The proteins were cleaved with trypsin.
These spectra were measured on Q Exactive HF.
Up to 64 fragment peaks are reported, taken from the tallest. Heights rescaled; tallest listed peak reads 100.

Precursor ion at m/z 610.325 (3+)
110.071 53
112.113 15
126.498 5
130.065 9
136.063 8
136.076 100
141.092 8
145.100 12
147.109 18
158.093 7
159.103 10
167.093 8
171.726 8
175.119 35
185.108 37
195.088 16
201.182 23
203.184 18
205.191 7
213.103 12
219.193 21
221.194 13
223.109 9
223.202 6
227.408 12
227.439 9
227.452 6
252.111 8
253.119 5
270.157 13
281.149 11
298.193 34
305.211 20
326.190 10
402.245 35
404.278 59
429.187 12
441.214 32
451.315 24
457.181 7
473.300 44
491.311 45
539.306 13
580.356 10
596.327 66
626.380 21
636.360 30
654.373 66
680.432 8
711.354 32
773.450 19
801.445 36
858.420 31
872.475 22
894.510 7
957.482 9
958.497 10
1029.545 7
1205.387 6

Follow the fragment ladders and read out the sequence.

Converting the precursor at m/z 610.325 (3+) to neutral mass gives 1827.953 Da.

y-ion ladder, read starting at the C-terminus, from H2O plus a proton (19.018):
y1 175.119: +156.101 = R
y 402.245: +227.126 = a mass that would fit A + R, or L/I + N, or Q + V
y 539.306: +137.061 = H
y 596.327: +57.021 = G
y 711.354: +115.027 = D
y 858.420: +147.066 = F
y 957.482: +99.062 = V
Last y -> MH+ (whole peptide): 871.48 = an open gap

b series, read from the N-terminus, starting from a proton (1.007):
b1 404.278: +403.271 = V with the terminal +304.21
b2 491.311: +87.033 = S
b3 654.373: +163.062 = Y
b4 801.445: +147.072 = F
b5 872.475: +71.030 = A

Partial sequence: (itraq8)-VSYFAVFDGH<gap 227.126>R.

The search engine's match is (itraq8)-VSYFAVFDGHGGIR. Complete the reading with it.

The gap of 227.126 is GGI, calculated 227.127.
Total: 1827.957 Da calculated, 1827.953 Da from the precursor.

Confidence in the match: confident, 99%
Annotated peaks: {"immonium Y": 136.076, "y6": 596.327, "b3": 654.373, "b1": 404.278, "immonium H": 110.071, "b2": 491.311, "b2-H2O": 473.300, "b4": 801.445, "y1": 175.119, "y4": 402.245, "y7": 711.354, "y8": 858.420, "b3-H2O": 636.360, "b5": 872.475, "a3": 626.380, "intact tag": 305.211, "a4": 773.450, "int. GH": 195.088, "y5": 539.306, "y5++": 270.157, "y9": 957.482, "int. GH-CO": 167.093, "int. GHG": 252.111, "int. FDGH": 457.181, "y1-NH3": 158.093}